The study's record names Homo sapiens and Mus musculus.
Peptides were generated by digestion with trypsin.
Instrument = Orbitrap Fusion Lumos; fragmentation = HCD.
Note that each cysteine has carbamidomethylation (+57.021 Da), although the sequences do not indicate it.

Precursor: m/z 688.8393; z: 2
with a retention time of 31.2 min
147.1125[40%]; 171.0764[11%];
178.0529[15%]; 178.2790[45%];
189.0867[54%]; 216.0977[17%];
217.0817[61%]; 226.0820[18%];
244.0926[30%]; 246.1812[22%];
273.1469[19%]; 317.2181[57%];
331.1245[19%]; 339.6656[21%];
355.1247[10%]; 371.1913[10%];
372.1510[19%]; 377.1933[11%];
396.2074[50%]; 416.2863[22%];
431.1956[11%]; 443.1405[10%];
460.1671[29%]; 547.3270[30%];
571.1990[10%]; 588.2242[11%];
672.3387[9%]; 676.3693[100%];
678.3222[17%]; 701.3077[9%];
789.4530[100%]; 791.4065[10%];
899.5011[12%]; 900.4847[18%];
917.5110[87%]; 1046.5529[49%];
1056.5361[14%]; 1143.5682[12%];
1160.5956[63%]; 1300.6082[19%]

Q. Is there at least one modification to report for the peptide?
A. None.

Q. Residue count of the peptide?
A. The peptide is 12 residues long.

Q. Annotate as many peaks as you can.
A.
* 676.3693 = y6
* 789.4530 = y7
* 917.5110 = y8
* 1160.5956 = y10
* 217.0817 = b2
* 317.2181 = y3
* 189.0867 = a2
* 1046.5529 = y9
* 147.1125 = y1
* 244.0926 = internal EN
* 547.3270 = y5
* 460.1671 = b4
* 246.1812 = y2
* 416.2863 = y4
* 372.1510 = internal NEQ
* 331.1245 = b3
* 900.4847 = y8-NH3
* 226.0820 = internal EN-H2O
* 216.0977 = internal EN-CO
* 899.5011 = y8-H2O
* 1143.5682 = y10-NH3
* 588.2242 = b5
* 431.1956 = internal EMVA
* 443.1405 = b4-NH3
* 371.1913 = internal EQI
* 571.1990 = b5-NH3
* 701.3077 = b6

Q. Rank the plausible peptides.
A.
  SENEQIEMVAVK [very high]

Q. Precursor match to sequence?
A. Error in ppm: -0.9 (calculated m/z 688.8399).

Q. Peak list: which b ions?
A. b2, b3, b4, b5 and b6.

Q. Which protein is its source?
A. NEDD4-binding protein 2 (N4BP2, Q86UW6, Homo sapiens), residues 698 to 709.